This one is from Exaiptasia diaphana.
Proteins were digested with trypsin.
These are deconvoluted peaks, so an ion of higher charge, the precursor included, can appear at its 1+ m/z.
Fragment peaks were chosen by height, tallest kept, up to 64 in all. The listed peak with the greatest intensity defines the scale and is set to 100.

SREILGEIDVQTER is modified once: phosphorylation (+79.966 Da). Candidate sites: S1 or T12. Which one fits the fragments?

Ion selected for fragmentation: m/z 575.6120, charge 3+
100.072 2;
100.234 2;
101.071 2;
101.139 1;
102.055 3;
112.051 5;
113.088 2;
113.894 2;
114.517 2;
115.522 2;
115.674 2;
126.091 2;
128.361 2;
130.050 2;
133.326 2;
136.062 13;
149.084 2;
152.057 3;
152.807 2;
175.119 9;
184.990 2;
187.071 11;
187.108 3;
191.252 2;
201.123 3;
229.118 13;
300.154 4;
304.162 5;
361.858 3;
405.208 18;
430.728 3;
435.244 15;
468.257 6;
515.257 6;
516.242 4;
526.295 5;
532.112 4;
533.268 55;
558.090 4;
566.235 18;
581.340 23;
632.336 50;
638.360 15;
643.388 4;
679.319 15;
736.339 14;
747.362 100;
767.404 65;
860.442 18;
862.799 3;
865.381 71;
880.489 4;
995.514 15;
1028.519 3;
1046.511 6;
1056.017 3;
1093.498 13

S1 carries the modification: S[Phospho]REILGEIDVQTER. Supporting ion data: y4+ at 533.268, y6+ at 747.362 and b7+ at 865.381. Fit: S1, not T12.

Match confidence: almost certain
Interpreted peaks: immonium Q (101.071), immonium E (102.055), y1+ (175.119), internal GE (187.071), internal ID-CO (201.123), internal ID (229.118), internal LGE (300.154), y2+ (304.162), y3+ (405.208), y7++ (430.728), b4-H3PO4+ (468.257), y4-H2O+ (515.257), y4-NH3+ (516.242), y4+ (533.268), b4+ (566.235), b5-H3PO4+ (581.340), y5+ (632.336), b6-H3PO4+ (638.360), b5+ (679.319), b6+ (736.339), y6+ (747.362), b7-H3PO4+ (767.404), y7+ (860.442), b7+ (865.381), b8-H3PO4+ (880.489), b9-H3PO4+ (995.514), y9+ (1046.511), b9+ (1093.498)